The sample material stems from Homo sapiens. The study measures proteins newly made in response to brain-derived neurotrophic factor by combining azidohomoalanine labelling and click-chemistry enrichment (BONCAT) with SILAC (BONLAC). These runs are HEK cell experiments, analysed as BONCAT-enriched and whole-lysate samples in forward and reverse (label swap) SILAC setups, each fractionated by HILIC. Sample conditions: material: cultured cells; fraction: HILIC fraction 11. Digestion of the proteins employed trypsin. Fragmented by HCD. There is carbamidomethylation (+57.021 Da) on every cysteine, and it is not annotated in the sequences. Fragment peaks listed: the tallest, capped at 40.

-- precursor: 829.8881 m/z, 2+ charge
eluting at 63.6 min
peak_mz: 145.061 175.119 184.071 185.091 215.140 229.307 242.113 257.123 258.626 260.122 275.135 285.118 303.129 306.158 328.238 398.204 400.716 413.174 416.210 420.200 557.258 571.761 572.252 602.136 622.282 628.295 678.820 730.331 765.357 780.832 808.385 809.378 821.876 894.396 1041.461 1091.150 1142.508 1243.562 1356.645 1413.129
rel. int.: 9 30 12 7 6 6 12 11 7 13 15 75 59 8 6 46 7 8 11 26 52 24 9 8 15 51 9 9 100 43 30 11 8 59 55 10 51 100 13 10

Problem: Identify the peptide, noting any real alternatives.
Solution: [+43.0058]-TGTITTFEHAHNMR (99%)

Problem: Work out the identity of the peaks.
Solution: y6 = 765.357 | y10 = 1243.562 | b3-H2O = 285.118 | y7 = 894.396 | b3 = 303.129 | y8 = 1041.461 | y4 = 557.258 | y9 = 1142.508 | y5 = 628.295 | b4-H2O = 398.204 | y1 = 175.119 | y3 = 420.200 | y9²⁺ = 571.761 | a3 = 275.135 | y10²⁺ = 622.282 | y11 = 1356.645 | b2-H2O = 184.071 | b4 = 416.210 | y11²⁺ = 678.820 | b1 = 145.061 | y2 = 306.158 | TI internal = 215.140

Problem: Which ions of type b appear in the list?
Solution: b1, b3 and b4.